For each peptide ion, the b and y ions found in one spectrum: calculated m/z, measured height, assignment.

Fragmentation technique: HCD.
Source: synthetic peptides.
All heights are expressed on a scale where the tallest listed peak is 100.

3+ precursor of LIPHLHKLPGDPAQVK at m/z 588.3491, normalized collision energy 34
m_z:1302.7528, abundance:2, label:y12; m_z:1189.6688, abundance:7, label:y11; m_z:1052.6099, abundance:7, label:y10; m_z:924.5149, abundance:16, label:y9; m_z:839.5250, abundance:2, label:b7
m_z:811.4308, abundance:67, label:y8; m_z:768.9359, abundance:27, label:y14^2; m_z:720.4095, abundance:5, label:y13^2; m_z:714.3781, abundance:16, label:y7; m_z:657.3566, abundance:7, label:y6
m_z:651.8801, abundance:8, label:y12^2; m_z:542.3297, abundance:100, label:y5; m_z:462.7611, abundance:2, label:y9^2; m_z:461.2871, abundance:3, label:b4; m_z:445.2769, abundance:3, label:y4
m_z:406.2191, abundance:56, label:y8^2; m_z:374.2398, abundance:6, label:y3; m_z:329.1819, abundance:2, label:y6^2; m_z:246.1812, abundance:8, label:y2; m_z:227.1754, abundance:13, label:b2
m_z:147.1128, abundance:21, label:y1

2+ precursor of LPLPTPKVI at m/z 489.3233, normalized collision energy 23
m_z:864.5553, abundance:9, label:y8; m_z:846.5447, abundance:7, label:b8; m_z:767.5026, abundance:27, label:y7; m_z:747.4763, abundance:18, label:b7; m_z:654.4185, abundance:100, label:y6
m_z:619.3813, abundance:1, label:b6; m_z:557.3657, abundance:4, label:y5; m_z:522.3286, abundance:6, label:b5; m_z:456.3181, abundance:15, label:y4; m_z:432.7813, abundance:63, label:y8^2
m_z:423.7760, abundance:35, label:b8^2; m_z:421.2809, abundance:1, label:b4; m_z:384.2549, abundance:20, label:y7^2; m_z:374.2418, abundance:3, label:b7^2; m_z:359.2653, abundance:1, label:y3
m_z:327.7129, abundance:12, label:y6^2; m_z:324.2282, abundance:47, label:b3; m_z:279.1865, abundance:1, label:y5^2; m_z:231.1703, abundance:13, label:y2; m_z:211.1441, abundance:61, label:b2
m_z:132.1019, abundance:9, label:y1

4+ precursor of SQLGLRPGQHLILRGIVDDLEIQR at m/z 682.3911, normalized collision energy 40
m_z:1157.6161, abundance:11, label:y10; m_z:1036.5842, abundance:27, label:y18^2; m_z:987.5106, abundance:14, label:y8; m_z:937.5214, abundance:15, label:b9; m_z:888.4421, abundance:12, label:y7
m_z:870.5232, abundance:13, label:b16^2; m_z:837.8221, abundance:62, label:y22^3; m_z:826.9883, abundance:17, label:y14^2; m_z:800.1274, abundance:52, label:y21^3; m_z:773.4152, abundance:25, label:y6
m_z:770.4463, abundance:16, label:y13^2; m_z:658.3882, abundance:42, label:y5; m_z:657.3622, abundance:12, label:y11^2; m_z:545.3042, abundance:17, label:y4; m_z:537.7938, abundance:6, label:b10^2
m_z:499.2875, abundance:6, label:b5; m_z:416.2616, abundance:36, label:y3; m_z:329.1819, abundance:7, label:b3; m_z:303.1775, abundance:7, label:y2; m_z:216.0979, abundance:100, label:b2
m_z:175.1190, abundance:95, label:y1

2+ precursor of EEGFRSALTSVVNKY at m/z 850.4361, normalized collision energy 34
m_z:1390.6962, abundance:53, label:b13; m_z:1276.6532, abundance:60, label:b12; m_z:1177.5848, abundance:100, label:b11; m_z:1078.5164, abundance:80, label:b10; m_z:991.4843, abundance:20, label:b9
m_z:777.3526, abundance:19, label:b7; m_z:539.7618, abundance:21, label:b10^2; m_z:523.2875, abundance:15, label:y4; m_z:424.2191, abundance:34, label:y3; m_z:310.1761, abundance:84, label:y2
m_z:182.0812, abundance:48, label:y1

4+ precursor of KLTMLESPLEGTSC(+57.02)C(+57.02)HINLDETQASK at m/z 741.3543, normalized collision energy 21
m_z:1199.6340, abundance:3, label:b11; m_z:1142.6125, abundance:6, label:b10; m_z:1031.9620, abundance:8, label:y18^2; m_z:1013.5700, abundance:23, label:b9; m_z:1005.4847, abundance:5, label:y9
m_z:975.4200, abundance:60, label:y17^2; m_z:910.8987, abundance:100, label:y16^2; m_z:900.4859, abundance:4, label:b8; m_z:891.4418, abundance:6, label:y8; m_z:886.7451, abundance:5, label:b23^3
m_z:882.3880, abundance:30, label:y15^2; m_z:831.8641, abundance:39, label:y14^2; m_z:830.3809, abundance:98, label:y22^3; m_z:803.4332, abundance:48, label:b7; m_z:788.3481, abundance:14, label:y13^2
m_z:778.3577, abundance:8, label:y7; m_z:749.6721, abundance:15, label:y20^3; m_z:720.6614, abundance:46, label:y19^3; m_z:716.4011, abundance:21, label:b6; m_z:708.3328, abundance:10, label:y12^2
m_z:663.3308, abundance:4, label:y6; m_z:650.8445, abundance:7, label:b12^2; m_z:650.6158, abundance:9, label:y17^3; m_z:628.3175, abundance:6, label:y11^2; m_z:607.6016, abundance:6, label:y16^3
m_z:600.3207, abundance:7, label:b11^2; m_z:588.5944, abundance:7, label:y15^3; m_z:587.3585, abundance:9, label:b5; m_z:571.8099, abundance:21, label:b10^2; m_z:554.9119, abundance:3, label:y14^3
m_z:507.2886, abundance:7, label:b9^2; m_z:474.2745, abundance:4, label:b4; m_z:450.7466, abundance:26, label:b8^2; m_z:402.2202, abundance:4, label:b7^2; m_z:234.1448, abundance:2, label:y2

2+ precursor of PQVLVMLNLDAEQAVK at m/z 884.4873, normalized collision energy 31
m_z:1542.8560, abundance:12, label:y14; m_z:1443.7876, abundance:18, label:y13; m_z:1330.7035, abundance:36, label:y12; m_z:1231.6351, abundance:54, label:y11; m_z:1100.5946, abundance:33, label:y10
m_z:987.5106, abundance:31, label:y9; m_z:873.4677, abundance:15, label:y8; m_z:781.4641, abundance:4, label:b7; m_z:760.3835, abundance:11, label:y7; m_z:668.3800, abundance:14, label:b6
m_z:645.3566, abundance:17, label:y6; m_z:574.3195, abundance:4, label:y5; m_z:537.3395, abundance:26, label:b5; m_z:445.2769, abundance:12, label:y4; m_z:438.2711, abundance:44, label:b4
m_z:325.1870, abundance:84, label:b3; m_z:317.2183, abundance:4, label:y3; m_z:226.1186, abundance:100, label:b2; m_z:147.1128, abundance:10, label:y1

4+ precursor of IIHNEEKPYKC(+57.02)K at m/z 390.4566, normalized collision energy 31
m_z:952.4921, abundance:7, label:y7; m_z:823.4495, abundance:5, label:y6; m_z:695.3545, abundance:65, label:y5; m_z:666.8219, abundance:26, label:y10^2; m_z:598.3018, abundance:65, label:y4
m_z:598.2924, abundance:65, label:y9^2; m_z:541.2710, abundance:5, label:y8^2; m_z:482.5784, abundance:46, label:y11^3; m_z:476.7497, abundance:8, label:y7^2; m_z:444.8837, abundance:100, label:y10^3
m_z:435.2384, abundance:19, label:y3; m_z:412.2284, abundance:10, label:y6^2; m_z:364.2343, abundance:3, label:b3; m_z:348.1809, abundance:49, label:y5^2; m_z:307.1435, abundance:35, label:y2
m_z:227.1754, abundance:2, label:b2; m_z:147.1128, abundance:17, label:y1

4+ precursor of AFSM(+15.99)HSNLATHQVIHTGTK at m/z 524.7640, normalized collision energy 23
m_z:822.4343, abundance:5, label:y15^2; m_z:777.3801, abundance:1, label:b14^2; m_z:755.4410, abundance:1, label:y7; m_z:753.9048, abundance:2, label:y14^2; m_z:720.8381, abundance:1, label:b13^2
m_z:710.3888, abundance:2, label:y13^2; m_z:675.6705, abundance:18, label:y18^3; m_z:656.3726, abundance:2, label:y6; m_z:626.6478, abundance:100, label:y17^3; m_z:597.9580, abundance:4, label:b16^3
m_z:597.6371, abundance:3, label:y16^3; m_z:596.8253, abundance:6, label:y11^2; m_z:561.3067, abundance:5, label:y10^2; m_z:548.6252, abundance:3, label:y15^3; m_z:543.2885, abundance:1, label:y5
m_z:518.5892, abundance:5, label:b14^3; m_z:510.7829, abundance:3, label:y9^2; m_z:452.7027, abundance:1, label:b8^2; m_z:447.8717, abundance:1, label:b12^3; m_z:435.9140, abundance:1, label:y12^3
m_z:406.2296, abundance:1, label:y4; m_z:396.1607, abundance:1, label:b7^2; m_z:219.1128, abundance:9, label:b2; m_z:147.1128, abundance:1, label:y1

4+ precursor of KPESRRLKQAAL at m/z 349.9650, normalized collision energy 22
m_z:597.8569, abundance:2, label:b10^2; m_z:562.3384, abundance:1, label:b9^2; m_z:521.8276, abundance:1, label:y9^2; m_z:434.2616, abundance:1, label:b7^2; m_z:423.5860, abundance:100, label:y11^3
m_z:422.5861, abundance:80, label:b11^3; m_z:402.2347, abundance:2, label:y4; m_z:398.9070, abundance:10, label:b10^3; m_z:391.2350, abundance:1, label:y10^3; m_z:375.2280, abundance:1, label:b9^3
m_z:355.1976, abundance:4, label:b3; m_z:348.2209, abundance:16, label:y9^3; m_z:332.5418, abundance:1, label:b8^3; m_z:226.1550, abundance:1, label:b2; m_z:203.1390, abundance:5, label:y2
m_z:132.1019, abundance:41, label:y1

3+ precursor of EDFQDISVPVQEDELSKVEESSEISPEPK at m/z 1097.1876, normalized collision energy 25
m_z:1385.6794, abundance:11, label:y25^2; m_z:1328.1660, abundance:11, label:y24^2; m_z:1271.6240, abundance:57, label:y23^2; m_z:1228.1079, abundance:7, label:y22^2; m_z:1178.5737, abundance:100, label:y21^2
m_z:1102.5262, abundance:7, label:y10; m_z:1080.5132, abundance:6, label:y19^2; m_z:973.4836, abundance:5, label:y9; m_z:748.3148, abundance:10, label:b6; m_z:635.2308, abundance:12, label:b5
m_z:557.2930, abundance:7, label:y5; m_z:470.2609, abundance:6, label:y4; m_z:392.1452, abundance:4, label:b3; m_z:245.0768, abundance:3, label:b2; m_z:244.1656, abundance:7, label:y2

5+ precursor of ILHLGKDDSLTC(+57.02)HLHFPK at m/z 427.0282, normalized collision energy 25
m_z:778.4359, abundance:10, label:y6; m_z:777.4617, abundance:3, label:b7; m_z:745.8746, abundance:5, label:b13^2; m_z:735.3457, abundance:10, label:y12^2; m_z:677.8323, abundance:6, label:y11^2
m_z:641.3770, abundance:13, label:y5; m_z:635.6527, abundance:15, label:y16^3; m_z:620.3188, abundance:14, label:y10^2; m_z:589.9664, abundance:45, label:y15^3; m_z:580.9665, abundance:7, label:b15^3
m_z:576.8028, abundance:11, label:y9^2; m_z:552.2717, abundance:19, label:y14^3; m_z:546.8060, abundance:8, label:b10^2; m_z:535.2802, abundance:7, label:b14^3; m_z:534.3398, abundance:15, label:b5
m_z:528.2929, abundance:17, label:y4; m_z:520.2607, abundance:100, label:y8^2; m_z:497.5855, abundance:4, label:b13^3; m_z:490.2640, abundance:39, label:b9^2; m_z:477.3184, abundance:5, label:b4
m_z:469.7369, abundance:44, label:y7^2; m_z:446.7480, abundance:8, label:b8^2; m_z:391.2340, abundance:19, label:y3; m_z:389.7216, abundance:19, label:y6^2; m_z:384.8709, abundance:3, label:y9^3
m_z:364.2343, abundance:24, label:b3; m_z:347.1762, abundance:15, label:y8^3; m_z:327.1784, abundance:7, label:b9^3; m_z:321.1921, abundance:7, label:y5^2; m_z:298.1678, abundance:6, label:b8^3
m_z:264.6501, abundance:3, label:y4^2; m_z:244.1656, abundance:45, label:y2; m_z:227.1754, abundance:12, label:b2; m_z:147.1128, abundance:14, label:y1